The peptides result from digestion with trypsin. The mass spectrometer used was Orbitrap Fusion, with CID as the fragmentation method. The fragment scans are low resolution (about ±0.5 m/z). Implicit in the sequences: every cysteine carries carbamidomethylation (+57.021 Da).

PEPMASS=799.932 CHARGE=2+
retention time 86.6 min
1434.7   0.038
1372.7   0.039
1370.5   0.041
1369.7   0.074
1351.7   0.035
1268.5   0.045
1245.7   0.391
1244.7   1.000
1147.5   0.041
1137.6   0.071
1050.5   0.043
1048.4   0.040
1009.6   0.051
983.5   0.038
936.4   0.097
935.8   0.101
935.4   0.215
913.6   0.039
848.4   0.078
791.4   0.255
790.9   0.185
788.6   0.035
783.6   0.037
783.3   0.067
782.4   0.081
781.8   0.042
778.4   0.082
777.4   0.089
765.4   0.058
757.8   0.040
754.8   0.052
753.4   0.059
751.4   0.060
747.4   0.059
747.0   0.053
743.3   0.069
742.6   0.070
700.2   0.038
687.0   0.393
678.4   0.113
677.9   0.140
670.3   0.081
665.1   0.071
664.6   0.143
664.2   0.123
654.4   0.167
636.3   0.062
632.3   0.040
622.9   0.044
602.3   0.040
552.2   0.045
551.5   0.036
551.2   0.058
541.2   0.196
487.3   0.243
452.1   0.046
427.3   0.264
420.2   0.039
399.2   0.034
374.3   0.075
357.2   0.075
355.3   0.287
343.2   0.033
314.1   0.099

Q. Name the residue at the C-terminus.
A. That is lysine (K).

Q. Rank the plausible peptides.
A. ILQPVISAIDEGDTK - 99%

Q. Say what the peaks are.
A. 355.3 b3+, 420.2 y4+, 452.1 b4+, 551.2 b5+, 622.9 y12++, 664.2 y6+, 664.6 b6+, 677.9 y13-H2O++, 687.0 y13++, 751.4 b7+, 777.4 y7+, 790.9 p-H2O++, 848.4 y8+, 935.4 y9+, 935.8 b9+, 1048.4 y10+, 1050.5 b10+, 1147.5 y11+, 1244.7 y12+, 1245.7 y12+ M+1, 1351.7 b13+, 1372.7 y13+, 1434.7 b14-H2O+